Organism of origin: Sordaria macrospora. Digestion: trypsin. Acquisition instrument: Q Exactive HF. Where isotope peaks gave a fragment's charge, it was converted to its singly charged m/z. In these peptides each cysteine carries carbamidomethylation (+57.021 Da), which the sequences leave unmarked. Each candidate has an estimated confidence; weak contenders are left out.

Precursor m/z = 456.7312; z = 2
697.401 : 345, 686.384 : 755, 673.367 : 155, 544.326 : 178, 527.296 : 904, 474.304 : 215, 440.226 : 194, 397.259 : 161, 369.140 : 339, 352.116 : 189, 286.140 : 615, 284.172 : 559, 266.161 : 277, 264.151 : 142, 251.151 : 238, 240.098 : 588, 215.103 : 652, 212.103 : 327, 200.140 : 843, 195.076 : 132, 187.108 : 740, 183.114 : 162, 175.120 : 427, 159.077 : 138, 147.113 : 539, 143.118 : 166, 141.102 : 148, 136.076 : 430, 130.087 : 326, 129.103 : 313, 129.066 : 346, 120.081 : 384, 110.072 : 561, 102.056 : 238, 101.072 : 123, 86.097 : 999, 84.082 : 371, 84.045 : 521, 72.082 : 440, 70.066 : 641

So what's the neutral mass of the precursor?
911.448 Da, which is the difference m/z − 1.00728 multiplied by 2.

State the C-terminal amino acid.
Lysine, written K.

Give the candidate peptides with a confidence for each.
(pyro)-QQEFIHK (0.99)

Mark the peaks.
84.045 → a1
84.082 → imm K-NH3
86.097 → imm L/I
101.072 → imm Q
102.056 → imm E
110.072 → imm H
120.081 → imm F
129.103 → y1-H2O
130.087 → y1-NH3
147.113 → y1
212.103 → a2
240.098 → b2
251.151 → int(IH)
264.151 → y4-NH3²⁺
266.161 → y2-H2O
284.172 → y2
352.116 → b3-NH3
369.140 → b3
397.259 → y3
527.296 → y4-NH3
544.326 → y4
673.367 → y5